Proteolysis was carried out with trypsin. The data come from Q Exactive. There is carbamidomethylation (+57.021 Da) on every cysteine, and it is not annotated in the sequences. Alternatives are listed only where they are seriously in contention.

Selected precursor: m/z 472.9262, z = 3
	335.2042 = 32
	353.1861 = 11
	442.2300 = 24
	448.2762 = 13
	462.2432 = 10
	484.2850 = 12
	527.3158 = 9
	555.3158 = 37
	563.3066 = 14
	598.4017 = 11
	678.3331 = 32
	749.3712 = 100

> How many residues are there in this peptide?
The peptide has 13 residues.

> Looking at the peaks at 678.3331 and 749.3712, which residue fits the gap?
The gap amounts to 71.0381; the matching residue is alanine (A) at residue mass 71.0371.

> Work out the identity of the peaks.
448.2762 [y4]; 563.3066 [y5]; 678.3331 [y6]; 749.3712 [y7]; 555.3158 [b5]; 442.2300 [int EIQA]

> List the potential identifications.
LEIQAIADDITSK
Reliability: very strong, 99%

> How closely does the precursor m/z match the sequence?
With a calculated m/z of 472.9242, the error comes to +4.2 ppm.

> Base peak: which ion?
The ion y7 gives the peak at m/z 749.3712; it corresponds to the last 7 residues (ADDITSK), charge 1+.